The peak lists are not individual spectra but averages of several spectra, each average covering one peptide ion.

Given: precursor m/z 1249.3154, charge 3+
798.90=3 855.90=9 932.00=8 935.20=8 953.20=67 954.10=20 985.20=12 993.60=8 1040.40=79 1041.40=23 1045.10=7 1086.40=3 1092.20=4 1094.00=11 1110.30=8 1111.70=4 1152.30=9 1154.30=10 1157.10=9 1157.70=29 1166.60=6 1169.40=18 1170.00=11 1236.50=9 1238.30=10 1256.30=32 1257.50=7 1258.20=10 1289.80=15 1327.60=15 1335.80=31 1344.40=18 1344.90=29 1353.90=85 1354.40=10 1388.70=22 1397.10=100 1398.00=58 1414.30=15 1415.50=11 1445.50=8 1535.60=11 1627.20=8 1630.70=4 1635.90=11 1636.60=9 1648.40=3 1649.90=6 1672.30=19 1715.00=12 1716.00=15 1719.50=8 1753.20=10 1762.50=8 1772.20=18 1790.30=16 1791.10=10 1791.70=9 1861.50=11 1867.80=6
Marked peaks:
953.20	y11+
1040.40	y12+
1169.40	y13+
1256.30	y14+
1327.60	y15+
1414.30	y16+
1535.60	b13+
1110.30	b20++
1166.60	b21++
1353.90	b25++
1397.10	b26++
1445.50	b27++
1636.60	b32++
1672.30	b33++
1715.00	b34++
1772.20	b35++
1867.80	y20-NH3+
1630.70	b14-H2O+
1157.70	b21-H2O++
1236.50	b23-H2O++
954.10	y11+ isotope
1041.40	y12+ isotope
1257.50	y14+ isotope
1415.50	y16+ isotope
Putative IDs:
#1 TVYQM(ox)ALNKLDEILAAAQQTISASESPGPGGLASLGK, probability 0.90
PTMs: oxidation on M5
Bonds covered: 13 of 36
Protein's organism: Rattus norvegicus
Order not shown by the fragments: T1-I13, L14-T20, G28-L32, G36-K37

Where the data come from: The origin of the sample is Rattus norvegicus. Fragmented by CID. Low-resolution MS/MS; allow 0.5 m/z on fragment masses.